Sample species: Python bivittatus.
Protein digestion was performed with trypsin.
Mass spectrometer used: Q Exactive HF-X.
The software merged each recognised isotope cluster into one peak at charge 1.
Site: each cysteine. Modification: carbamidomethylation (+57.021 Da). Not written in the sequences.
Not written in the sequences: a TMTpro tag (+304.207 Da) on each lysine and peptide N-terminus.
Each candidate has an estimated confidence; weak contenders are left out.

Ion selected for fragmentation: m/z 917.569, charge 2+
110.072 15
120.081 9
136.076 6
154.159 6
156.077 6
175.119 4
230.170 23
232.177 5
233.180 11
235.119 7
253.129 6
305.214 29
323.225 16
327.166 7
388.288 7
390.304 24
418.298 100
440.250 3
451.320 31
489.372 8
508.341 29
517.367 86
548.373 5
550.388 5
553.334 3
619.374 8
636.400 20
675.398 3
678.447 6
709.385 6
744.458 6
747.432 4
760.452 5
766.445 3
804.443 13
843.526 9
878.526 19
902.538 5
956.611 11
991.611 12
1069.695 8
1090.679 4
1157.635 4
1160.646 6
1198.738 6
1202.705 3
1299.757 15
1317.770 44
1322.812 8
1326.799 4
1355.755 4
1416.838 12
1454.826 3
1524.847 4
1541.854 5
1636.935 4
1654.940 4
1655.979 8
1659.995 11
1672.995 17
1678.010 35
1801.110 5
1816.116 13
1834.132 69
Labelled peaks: 451.320 y1 +K, 508.341 y2 +G, 636.400 y3 +Q, 878.526 y5 +LE, 991.611 y6 +L, 1090.679 y7 +V, 1317.770 y9 +P(+15.99)N, 1416.838 y10 +V, 418.298 b1 +I, 517.367 b2 +V, 744.458 b4 +P(+15.99)N, 843.526 b5 +V, 956.611 b6 +L, 1069.695 b7 +L, 1198.738 b8 +E, 1326.799 b9 +Q, 619.374 y3-NH3, 747.432 y4-H2O, 1299.757 y9-H2O, 390.304 a1, 489.372 a2, 1834.132 prec, 327.166 VP(+15.99)N internal, 440.250 P(+15.99)NVL internal, 553.334 P(+15.99)NVLL internal, 305.214 intact tag
Assignment: IVP(+15.99)NVLLEQGK
Certainty: medium
Neutral mass: 1833.123 Da